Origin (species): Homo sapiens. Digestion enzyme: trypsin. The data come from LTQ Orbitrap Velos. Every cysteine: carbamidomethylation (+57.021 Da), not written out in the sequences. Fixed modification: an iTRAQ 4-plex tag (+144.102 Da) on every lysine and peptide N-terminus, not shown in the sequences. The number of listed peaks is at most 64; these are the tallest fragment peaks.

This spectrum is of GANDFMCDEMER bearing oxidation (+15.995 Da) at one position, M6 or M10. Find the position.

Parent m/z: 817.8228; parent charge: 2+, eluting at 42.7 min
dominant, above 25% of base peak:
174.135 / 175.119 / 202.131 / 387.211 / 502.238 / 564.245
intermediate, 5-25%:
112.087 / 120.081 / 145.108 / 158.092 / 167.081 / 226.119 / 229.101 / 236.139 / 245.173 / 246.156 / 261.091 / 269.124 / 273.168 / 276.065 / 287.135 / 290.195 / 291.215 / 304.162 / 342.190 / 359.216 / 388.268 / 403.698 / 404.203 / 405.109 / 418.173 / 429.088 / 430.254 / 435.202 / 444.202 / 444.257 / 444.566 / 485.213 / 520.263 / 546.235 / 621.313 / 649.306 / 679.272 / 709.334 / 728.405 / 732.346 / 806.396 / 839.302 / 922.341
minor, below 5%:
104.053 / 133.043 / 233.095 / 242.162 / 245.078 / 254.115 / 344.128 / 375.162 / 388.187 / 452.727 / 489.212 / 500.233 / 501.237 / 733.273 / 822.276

There is a fit between y3+ at 435.202, y4+ at 564.245 and y5+ at 679.272 and M6, and none between y3+ at 435.202, y4+ at 564.245 and y5+ at 679.272 and M10. The location is M6: GANDFM(ox)CDEMER.

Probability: 99%
Assignments: 502.238 is b4+ | 175.119 is y1+ | 564.245 is y4+ | 387.211 is b3+ | 202.131 is b1+ | 174.135 is a1+ | 245.173 is a2+ | 273.168 is b2+ | 435.202 is y3+ | 649.306 is b5+ | 145.108 is whole tag | 359.216 is a3+ | 621.313 is a5+ | 158.092 is y1-NH3+ | 546.235 is y4-H2O+ | 732.346 is b6-CH4SO+ | 276.065 is int CD | 485.213 is b4-NH3+ | 287.135 is y2-NH3+ | 405.109 is int CDE | 679.272 is y5+ | 922.341 is y7-CH4SO+ | 839.302 is y6+ | 120.081 is immonium F | 304.162 is y2+ | 261.091 is int EM | 418.173 is y3-NH3+ | 112.087 is immonium R-NH3 | 245.078 is int DE | 133.043 is immonium C(cam) | 104.053 is immonium M | 822.276 is y6-NH3+ | 233.095 is int EM-CO